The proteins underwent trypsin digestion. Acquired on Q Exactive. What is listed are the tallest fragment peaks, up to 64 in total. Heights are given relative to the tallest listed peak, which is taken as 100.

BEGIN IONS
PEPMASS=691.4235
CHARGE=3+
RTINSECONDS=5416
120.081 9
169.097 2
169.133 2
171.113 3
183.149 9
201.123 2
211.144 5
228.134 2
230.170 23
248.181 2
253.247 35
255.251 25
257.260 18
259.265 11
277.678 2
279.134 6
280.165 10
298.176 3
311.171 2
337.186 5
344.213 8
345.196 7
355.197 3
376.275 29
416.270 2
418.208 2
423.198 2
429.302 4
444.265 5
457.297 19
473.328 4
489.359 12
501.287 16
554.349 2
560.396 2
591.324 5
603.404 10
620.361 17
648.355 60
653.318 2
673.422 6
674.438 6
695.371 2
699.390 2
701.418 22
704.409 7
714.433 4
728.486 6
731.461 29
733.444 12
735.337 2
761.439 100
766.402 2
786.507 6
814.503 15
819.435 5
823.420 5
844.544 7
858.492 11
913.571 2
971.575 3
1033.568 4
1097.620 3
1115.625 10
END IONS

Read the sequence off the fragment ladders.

The neutral mass calculated from the precursor m/z 691.4235 and charge 3+ is 2071.249 Da.

Beginning at water plus a proton (19.018), read the y ions from the C-terminus:
y1 376.275: +357.257 = K(+229.16)
y2 489.359: +113.084 = L/I
y3 603.404: +114.045 = N
y4 674.438: +71.034 = A
y5 731.461: +57.023 = G
y6 844.544: +113.083 = L/I
Last y ion to whole peptide (MH+): 1227.71 = a stretch that the mass alone does not identify

Start at 1.007 (a proton) and follow the b series from the N-terminus:
b1 345.196: +344.189 = D with the terminal +229.16
b2 444.265: +99.069 = V
b3 501.287: +57.022 = G
b4 648.355: +147.068 = F
b5 761.439: +113.084 = L/I
b6 858.492: +97.053 = P
b7 971.575: +113.083 = L/I
b9 1115.625: +144.050 = a gap that fits G + S (order open)

The complement of y 844.544 lies 113.09 from b 1115.625: L/I

Reading, N- to C-terminus: (tmt)-DVGFLPL<gap 144.050>LLGANLK(tmt) (unresolved stretches are given as masses). L is written for L/I.

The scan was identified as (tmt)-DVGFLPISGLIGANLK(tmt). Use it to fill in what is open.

SG weighs 144.053, for the gap of 144.050.
Total: 2071.245 Da calculated, 2071.249 Da from the precursor.

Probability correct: 99%
Interpreted peaks: 120.08 (F immonium) | 171.11 (GL internal) | 183.15 (LP-CO internal) | 201.12 (IS internal) | 211.14 (LP internal) | 228.13 (NL internal) | 230.17 (cleaved tag) | 280.17 (PIS-H2O internal) | 298.18 (PIS internal) | 345.20 (b1) | 355.20 (PISG internal) | 376.28 (y1) | 416.27 (a2) | 444.27 (b2) | 489.36 (y2) | 501.29 (b3) | 603.40 (y3) | 620.36 (a4) | 648.36 (b4) | 674.44 (y4) | 714.43 (y5-NH3) | 731.46 (y5) | 733.44 (a5) | 761.44 (b5) | 844.54 (y6) | 858.49 (b6) | 971.58 (b7) | 1097.62 (b9-H2O) | 1115.63 (b9)